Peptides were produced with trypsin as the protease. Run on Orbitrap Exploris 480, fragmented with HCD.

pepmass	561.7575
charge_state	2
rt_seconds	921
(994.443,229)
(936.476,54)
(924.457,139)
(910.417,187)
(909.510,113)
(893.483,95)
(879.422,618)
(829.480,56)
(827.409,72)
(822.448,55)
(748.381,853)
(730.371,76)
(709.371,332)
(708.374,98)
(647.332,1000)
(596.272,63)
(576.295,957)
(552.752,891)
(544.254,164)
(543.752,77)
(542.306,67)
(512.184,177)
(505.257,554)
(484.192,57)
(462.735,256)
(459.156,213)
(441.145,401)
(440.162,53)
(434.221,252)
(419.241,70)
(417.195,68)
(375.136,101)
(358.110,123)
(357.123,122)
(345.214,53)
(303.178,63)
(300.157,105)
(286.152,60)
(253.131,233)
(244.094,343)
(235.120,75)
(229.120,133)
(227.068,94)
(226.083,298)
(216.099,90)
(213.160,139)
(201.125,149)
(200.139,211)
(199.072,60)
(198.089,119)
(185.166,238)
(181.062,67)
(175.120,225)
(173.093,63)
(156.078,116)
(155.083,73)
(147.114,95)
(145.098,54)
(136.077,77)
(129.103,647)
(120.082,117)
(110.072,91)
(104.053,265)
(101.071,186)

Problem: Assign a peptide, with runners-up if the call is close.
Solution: QDMTAAAMQR (confident)

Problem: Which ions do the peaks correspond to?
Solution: 101.071 = a1, 104.053 = imm M, 145.098 = int. TA-CO, 155.083 = int. TA-H2O, 173.093 = int. TA, 175.120 = y1, 216.099 = a2, 226.083 = b2-H2O, 227.068 = b2-NH3, 244.094 = b2, 286.152 = y2-NH3, 303.178 = y2, 357.123 = b3-H2O, 358.110 = b3-NH3, 375.136 = b3, 417.195 = y3-NH3, 434.221 = y3, 459.156 = b4-NH3, 505.257 = y4, 552.752 = precursor-H2O 2+, 576.295 = y5, 647.332 = y6, 730.371 = y7-H2O, 748.381 = y7, 879.422 = y8, 994.443 = y9

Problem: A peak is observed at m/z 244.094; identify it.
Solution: The peak at m/z 244.094 is the ion b2, which here means the first 2 residues (QD), charge 1+.

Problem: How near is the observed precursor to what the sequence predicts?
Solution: The m/z should be 561.7552 in theory, so the error is +4.2 ppm.

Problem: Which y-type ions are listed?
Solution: y1, y2, y3, y4, y5, y6, y7, y8 and y9.

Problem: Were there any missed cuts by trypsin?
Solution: Missed sites: 0.